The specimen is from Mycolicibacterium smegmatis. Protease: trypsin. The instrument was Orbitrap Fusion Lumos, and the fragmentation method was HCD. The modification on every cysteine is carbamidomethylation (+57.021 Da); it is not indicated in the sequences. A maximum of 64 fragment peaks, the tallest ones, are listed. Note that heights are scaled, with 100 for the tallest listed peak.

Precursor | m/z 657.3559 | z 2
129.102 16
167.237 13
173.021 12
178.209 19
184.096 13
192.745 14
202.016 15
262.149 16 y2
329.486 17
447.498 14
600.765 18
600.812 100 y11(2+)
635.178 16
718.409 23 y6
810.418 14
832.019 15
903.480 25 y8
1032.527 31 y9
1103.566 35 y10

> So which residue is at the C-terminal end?
Arginine (R).

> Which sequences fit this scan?
#1 IPAEGQTILESR [99%]